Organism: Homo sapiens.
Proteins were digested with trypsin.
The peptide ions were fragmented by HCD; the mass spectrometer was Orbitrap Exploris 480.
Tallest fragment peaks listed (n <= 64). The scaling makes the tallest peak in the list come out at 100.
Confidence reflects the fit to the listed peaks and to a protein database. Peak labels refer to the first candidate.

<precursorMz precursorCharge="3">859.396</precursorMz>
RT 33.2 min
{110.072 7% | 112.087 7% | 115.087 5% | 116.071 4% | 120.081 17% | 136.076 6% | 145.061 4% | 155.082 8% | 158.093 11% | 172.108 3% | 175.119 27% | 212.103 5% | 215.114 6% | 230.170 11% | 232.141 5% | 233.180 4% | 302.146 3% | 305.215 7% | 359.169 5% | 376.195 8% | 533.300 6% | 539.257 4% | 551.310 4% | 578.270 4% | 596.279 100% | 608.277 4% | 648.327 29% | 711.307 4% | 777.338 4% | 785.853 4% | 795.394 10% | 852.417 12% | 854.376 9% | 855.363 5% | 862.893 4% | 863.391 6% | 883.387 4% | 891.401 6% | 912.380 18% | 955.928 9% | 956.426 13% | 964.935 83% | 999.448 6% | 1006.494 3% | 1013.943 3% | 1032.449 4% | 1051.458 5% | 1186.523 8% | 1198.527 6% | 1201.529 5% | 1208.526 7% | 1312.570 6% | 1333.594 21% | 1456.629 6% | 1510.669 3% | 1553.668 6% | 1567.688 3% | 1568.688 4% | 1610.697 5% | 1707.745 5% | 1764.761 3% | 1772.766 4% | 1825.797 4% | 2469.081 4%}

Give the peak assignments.
175.119  y(1) +R
232.141  y(2) +G
376.195  y(4) +GS
539.257  y(5) +Y
596.279  y(6) +G
711.307  y(7) +D
855.363  y(9) +GS
912.380  y(10) +G
608.277  y(12)++ +FR
785.853  y(16)++
862.893  y(18)++ +PG
891.401  y(19)++ +G
964.935  y(20)++ +F
533.300  b(4)
648.327  b(5) +N[+0.9840]
795.394  b(6) +F
852.417  b(7) +G
1006.494  b(9) +PG
1201.529  b(24)++
158.093  y(1)-NH3
215.114  y(2)-NH3
302.146  y(3)-NH3
359.169  y(4)-NH3
578.270  y(6)-H2O
1051.458  y(11)-NH3
1198.527  y(12)-NH3
1312.570  y(13)-NH3
1456.629  y(15)-NH3
1553.668  y(16)-NH3
777.338  y(16)-NH3++
1610.697  y(17)-NH3
1707.745  y(18)-NH3
854.376  y(18)-NH3++
1764.761  y(19)-NH3
955.928  y(20)-H2O++
956.426  y(20)-NH3++
1013.943  y(21)-NH3++
145.061  internal GS
155.082  internal GP
212.103  internal GPG
112.087  Imm-R-NH3
120.081  Imm-F
136.076  Imm-Y
305.215  cleaved tag
863.391  y(18)++ isotope

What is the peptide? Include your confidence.
[+304.2071]-GGGGN[+0.9840]FGPGPGSNFRGGSDGYGSGR
ID confidence: 99%

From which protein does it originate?
Heterogeneous nuclear ribonucleoproteins A2/B1 (HNRNPA2B1, P22626), residues 214 to 238.

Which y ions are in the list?
y1, y2, y4, y5, y6, y7, y9, y10, y12, y16, y18, y19 and y20.

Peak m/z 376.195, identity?
The ion observed at m/z 376.195 is y(4). It represents the last 4 residues (GSGR), charge 1+.

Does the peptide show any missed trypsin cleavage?
Missed cleavages: 1; C-terminal to R15.